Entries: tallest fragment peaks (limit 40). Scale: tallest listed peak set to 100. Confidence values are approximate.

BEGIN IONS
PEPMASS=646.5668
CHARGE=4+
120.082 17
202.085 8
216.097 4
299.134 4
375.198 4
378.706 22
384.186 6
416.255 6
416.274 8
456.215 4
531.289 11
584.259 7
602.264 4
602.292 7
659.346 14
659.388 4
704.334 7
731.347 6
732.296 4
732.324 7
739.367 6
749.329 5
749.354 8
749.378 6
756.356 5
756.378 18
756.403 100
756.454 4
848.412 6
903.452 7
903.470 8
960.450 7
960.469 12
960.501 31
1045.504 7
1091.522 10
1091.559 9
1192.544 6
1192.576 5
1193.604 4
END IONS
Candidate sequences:
1. NSSLAEFVQSLSQTMGFPQDQIR (99%)
Modifications: none
Elemental formula: C111H175N31O38S
Monoisotopic mass: 2582.2435 Da
Intensity explained: 72%
Backbone bonds with an ion: 12 of 22
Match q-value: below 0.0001
Protein: Ubiquitin carboxyl-terminal hydrolase 7 (USP7, Q93009)
Protein's organism: Homo sapiens
Neutral mass: 2582.238 Da
Order taken from the database: N1-S2, S3-F7, Q9-L11, S12-Q13, Q21-R23
Fragment assignments: 120.082 -> Imm-F | 202.085 -> b(2) | 216.097 -> int QS | 378.706 -> y(6) 2+ | 384.186 -> b(4)-H2O | 416.255 -> y(3) | 456.215 -> b(5)-NH3 | 531.289 -> y(4) | 584.259 -> b(6)-H2O | 659.346 -> y(5) | 704.334 -> y(12) 2+ | 731.347 -> b(7)-H2O | 732.324 -> b(7)-NH3 | 739.367 -> y(6)-NH3 | 749.354 -> b(7) | 756.403 -> y(6) | 848.412 -> b(8) | 903.470 -> y(7) | 960.501 -> y(8) | 1045.504 -> b(10)-H2O | 1091.522 -> y(9) | 1192.576 -> y(10)

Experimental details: In terms of species, the sample is from Homo sapiens. Shotgun proteome profiling of a human induced pluripotent stem cell line using a long monolithic silica C18 column without prefractionation. Replicate injections were measured to build a protein database; no experimental comparison is designed. The protein sample was treated with trypsin for digestion. Acquisition instrument: TripleTOF 5600.